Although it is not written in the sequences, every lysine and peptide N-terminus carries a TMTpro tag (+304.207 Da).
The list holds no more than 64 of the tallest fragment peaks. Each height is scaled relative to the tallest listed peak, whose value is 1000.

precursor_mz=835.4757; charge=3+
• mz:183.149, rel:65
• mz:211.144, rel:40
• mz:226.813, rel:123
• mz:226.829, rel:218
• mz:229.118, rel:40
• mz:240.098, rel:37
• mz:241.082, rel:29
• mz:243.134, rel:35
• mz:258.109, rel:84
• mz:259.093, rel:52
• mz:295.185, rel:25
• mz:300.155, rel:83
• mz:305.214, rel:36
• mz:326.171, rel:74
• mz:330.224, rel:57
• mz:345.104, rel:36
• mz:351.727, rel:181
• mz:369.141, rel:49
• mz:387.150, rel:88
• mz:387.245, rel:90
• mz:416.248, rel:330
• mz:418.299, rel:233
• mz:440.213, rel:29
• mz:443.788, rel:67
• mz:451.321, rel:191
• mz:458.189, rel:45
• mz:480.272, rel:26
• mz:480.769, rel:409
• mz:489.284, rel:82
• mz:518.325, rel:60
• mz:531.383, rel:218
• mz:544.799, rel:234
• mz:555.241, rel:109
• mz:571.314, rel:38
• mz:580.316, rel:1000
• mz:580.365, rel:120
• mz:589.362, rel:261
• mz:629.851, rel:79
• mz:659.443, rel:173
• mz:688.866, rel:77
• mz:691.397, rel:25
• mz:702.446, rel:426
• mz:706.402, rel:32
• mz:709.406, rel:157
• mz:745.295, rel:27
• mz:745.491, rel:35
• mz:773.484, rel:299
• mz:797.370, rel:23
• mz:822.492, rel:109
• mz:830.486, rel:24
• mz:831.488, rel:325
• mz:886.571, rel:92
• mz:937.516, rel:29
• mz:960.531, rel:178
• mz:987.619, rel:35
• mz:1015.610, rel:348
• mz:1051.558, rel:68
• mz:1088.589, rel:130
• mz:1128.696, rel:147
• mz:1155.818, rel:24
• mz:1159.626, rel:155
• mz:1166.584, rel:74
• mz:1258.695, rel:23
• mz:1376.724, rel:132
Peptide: IIQNLEIPIDNDLEEK, almost certain
PTMs: only the fixed ones
Formula: C99[13C]14H188N22[15N]4O36
Theoretical neutral mass: 2503.4031 Da
Explained intensity: 35%
Bonds covered: 14 of 15
Protein match: Uncharacterized FAD-dependent dehydrogenase (Bd1860, Q6MLZ3)
Location: 4-19
Protein's organism: Bdellovibrio bacteriovorus
Neutral mass: 2503.405 Da
Assigned peaks:
* 451.321 = y1
* 580.365 = y2
* 709.406 = y3
* 822.492 = y4
* 937.516 = y5
* 1051.558 = y6
* 1166.584 = y7
* 1376.724 = y9
* 688.866 = y9 2+
* 418.299 = b1
* 531.383 = b2
* 659.443 = b3
* 773.484 = b4
* 886.571 = b5
* 1015.610 = b6
* 1128.696 = b7
* 691.397 = y3-H2O
* 745.491 = a4
* 987.619 = a6
* 326.171 = int(PID)
* 345.104 = int(DND)
* 440.213 = int(PIDN)
* 458.189 = int(IDND)
* 555.241 = int(PIDND)
* 305.214 = intact tag

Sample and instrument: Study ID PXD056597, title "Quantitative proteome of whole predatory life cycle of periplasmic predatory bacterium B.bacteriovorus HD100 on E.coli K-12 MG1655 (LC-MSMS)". The sample was prepared from Bdellovibrio bacteriovorus HD100. enzyme=trypsin. The mass spectrometer was Orbitrap Fusion Lumos.